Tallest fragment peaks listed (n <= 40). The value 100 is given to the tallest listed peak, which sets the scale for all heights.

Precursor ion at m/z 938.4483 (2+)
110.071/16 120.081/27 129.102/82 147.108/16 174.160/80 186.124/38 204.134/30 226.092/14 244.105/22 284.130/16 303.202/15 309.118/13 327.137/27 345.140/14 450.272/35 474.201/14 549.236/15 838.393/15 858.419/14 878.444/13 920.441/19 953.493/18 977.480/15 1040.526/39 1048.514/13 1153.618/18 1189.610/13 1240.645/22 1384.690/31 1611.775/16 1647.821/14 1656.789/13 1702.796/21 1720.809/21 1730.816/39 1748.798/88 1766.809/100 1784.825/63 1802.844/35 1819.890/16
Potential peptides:
* ENTFGSSLSSDSTIFVGK	99%
Modified residues: none | Chemical formula: C81H126N20O31 | Theoretical neutral mass: 1874.8898 Da | Mass error: -4.1 ppm | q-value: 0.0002 | Precursor neutral mass: 1874.882 Da | Order not shown by the fragments: E1-T3, S10-I14, G17-K18
Interpreted peaks: [(204.13, "y2 +GK"), (303.20, "y3 +V"), (450.27, "y4 +F"), (953.49, "y9"), (1040.53, "y10 +S"), (1153.62, "y11 +L"), (1240.65, "y12 +S"), (1384.69, "y14 +GS"), (345.14, "b3 +ENT"), (549.24, "b5 +FG"), (129.10, "y1-H2O"), (186.12, "y2-H2O"), (474.20, "b4-H2O"), (120.08, "imm. F")]

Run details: Enzyme used for proteolysis: trypsin.